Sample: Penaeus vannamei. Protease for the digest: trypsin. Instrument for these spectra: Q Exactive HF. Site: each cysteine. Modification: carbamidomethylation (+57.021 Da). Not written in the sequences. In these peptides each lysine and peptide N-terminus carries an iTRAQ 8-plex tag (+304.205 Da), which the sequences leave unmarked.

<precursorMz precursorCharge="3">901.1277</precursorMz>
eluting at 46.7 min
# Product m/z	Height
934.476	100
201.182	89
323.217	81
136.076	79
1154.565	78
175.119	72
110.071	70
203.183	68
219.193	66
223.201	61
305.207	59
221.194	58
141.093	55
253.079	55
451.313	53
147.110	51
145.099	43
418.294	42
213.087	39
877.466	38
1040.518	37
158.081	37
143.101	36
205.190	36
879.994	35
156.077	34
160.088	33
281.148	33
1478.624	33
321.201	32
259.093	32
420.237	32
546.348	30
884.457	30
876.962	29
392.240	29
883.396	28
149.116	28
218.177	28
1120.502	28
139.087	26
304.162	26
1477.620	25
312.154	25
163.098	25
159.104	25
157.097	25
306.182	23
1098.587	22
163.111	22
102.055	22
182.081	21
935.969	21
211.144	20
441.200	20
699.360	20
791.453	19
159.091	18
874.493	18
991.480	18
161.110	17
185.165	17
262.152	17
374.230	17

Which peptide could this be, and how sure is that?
{"SYGSYEELSKDPDVEIVY": "99%"}

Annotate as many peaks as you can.
182.081 -> y1 | 281.148 -> y2 | 392.240 -> b1 | 699.360 -> b4 | 1120.502 -> b7 | 876.962 -> b10++ | 934.476 -> b11++ | 1040.518 -> b13++ | 1154.565 -> b15++ | 102.055 -> imm. E | 136.076 -> imm. Y | 877.466 -> b10++ 13C

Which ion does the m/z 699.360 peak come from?
m/z 699.360 is labelled b4, which refers to the first 4 residues (SYGS), charge 1+.

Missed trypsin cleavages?
Number missed: 1, directly after K10.

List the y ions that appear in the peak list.
y1 and y2.